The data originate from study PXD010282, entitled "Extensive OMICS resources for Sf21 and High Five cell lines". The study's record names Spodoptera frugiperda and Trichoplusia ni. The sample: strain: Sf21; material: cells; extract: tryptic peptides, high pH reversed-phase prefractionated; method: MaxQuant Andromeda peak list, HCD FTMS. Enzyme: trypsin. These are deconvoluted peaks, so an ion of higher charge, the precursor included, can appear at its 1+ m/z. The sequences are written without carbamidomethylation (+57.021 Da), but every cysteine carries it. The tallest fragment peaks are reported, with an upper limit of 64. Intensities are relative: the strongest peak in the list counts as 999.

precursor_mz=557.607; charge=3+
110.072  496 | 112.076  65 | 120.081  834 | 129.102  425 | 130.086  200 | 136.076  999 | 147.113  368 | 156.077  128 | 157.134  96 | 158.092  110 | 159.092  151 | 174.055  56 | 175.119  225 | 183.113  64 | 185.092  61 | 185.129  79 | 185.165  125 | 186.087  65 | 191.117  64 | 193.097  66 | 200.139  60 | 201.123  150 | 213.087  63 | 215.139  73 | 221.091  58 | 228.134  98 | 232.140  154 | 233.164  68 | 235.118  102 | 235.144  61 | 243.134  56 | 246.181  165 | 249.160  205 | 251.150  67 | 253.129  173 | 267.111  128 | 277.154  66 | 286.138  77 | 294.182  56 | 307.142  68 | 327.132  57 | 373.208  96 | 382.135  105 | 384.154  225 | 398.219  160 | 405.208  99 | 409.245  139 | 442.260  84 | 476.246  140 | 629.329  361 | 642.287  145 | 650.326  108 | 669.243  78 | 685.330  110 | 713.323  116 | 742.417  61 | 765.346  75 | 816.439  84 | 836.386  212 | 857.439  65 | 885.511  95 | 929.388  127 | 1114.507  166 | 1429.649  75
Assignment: FLHEDATDLGYYVK [high]
Elemental formula: C78H111N17O24
Calculated monoisotopic mass: 1669.7988 Da
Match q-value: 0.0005
Specificity: one end was not made by the enzyme
Assigned peaks:
| m/z | ion |
|---|---|
| 110.072 | immonium H |
| 120.081 | immonium F |
| 129.102 | y1-H2O |
| 130.086 | y1-NH3 |
| 136.076 | immonium Y |
| 147.113 | y1 |
| 193.097 | int(GY-CO) |
| 221.091 | int(GY) |
| 233.164 | a2 |
| 246.181 | y2 |
| 251.150 | int(LH) |
| 267.111 | int(HE) |
| 286.138 | int(DLG) |
| 327.132 | int(YY) |
| 382.135 | int(HED) |
| 384.154 | int(GYY) |
| 398.219 | b3 |
| 409.245 | y3 |
| 629.329 | y5 |
| 642.287 | b5 |
| 685.330 | a6 |
| 713.323 | b6 |
| 742.417 | y6 |
| 857.439 | y7 |